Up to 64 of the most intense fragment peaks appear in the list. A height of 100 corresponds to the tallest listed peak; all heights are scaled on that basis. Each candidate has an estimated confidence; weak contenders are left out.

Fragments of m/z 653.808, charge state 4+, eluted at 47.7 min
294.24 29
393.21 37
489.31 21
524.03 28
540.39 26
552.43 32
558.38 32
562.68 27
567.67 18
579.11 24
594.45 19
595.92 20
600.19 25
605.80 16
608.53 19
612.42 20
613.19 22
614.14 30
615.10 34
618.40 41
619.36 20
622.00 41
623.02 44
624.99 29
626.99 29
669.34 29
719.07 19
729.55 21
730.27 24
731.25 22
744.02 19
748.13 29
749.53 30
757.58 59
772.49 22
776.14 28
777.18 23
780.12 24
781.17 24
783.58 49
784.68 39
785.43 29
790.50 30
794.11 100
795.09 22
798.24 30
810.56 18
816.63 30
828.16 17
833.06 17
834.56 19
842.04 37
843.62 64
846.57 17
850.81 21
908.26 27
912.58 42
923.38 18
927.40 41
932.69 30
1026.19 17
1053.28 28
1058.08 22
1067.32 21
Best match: (fo)-HVC(cam)DEEEVEGHHTIYIGVHVPK (likely, 75%)
Labelled peaks: b4 540.39; y6-H2O 618.40; y6-H2O 13C 619.36; b15³⁺ 622.00; b5 669.34; y13²⁺ 729.55; y19³⁺ 730.27; b12²⁺ 744.02; y7 749.53; b19³⁺ 757.58; y20³⁺ 783.58; b20³⁺ 790.50; y14²⁺ 794.11; b6 798.24; y21³⁺ 816.63; b14-H2O²⁺ 842.04; y15²⁺ 843.62; b14²⁺ 850.81; y16²⁺ 908.26; y8 912.58; b7 927.40; b15²⁺ 932.69; b18²⁺ 1067.32

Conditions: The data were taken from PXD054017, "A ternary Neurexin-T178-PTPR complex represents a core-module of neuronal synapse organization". Species in the dataset: Mus musculus and Rattus norvegicus. Sample details: material: brain membrane fraction; treatment: affinity purification with anti-TAFA2; method: Orbitrap Elite, CID top10. Protein cleavage by trypsin. Dissociation method: CID. Fragment tolerance: 0.5 m/z.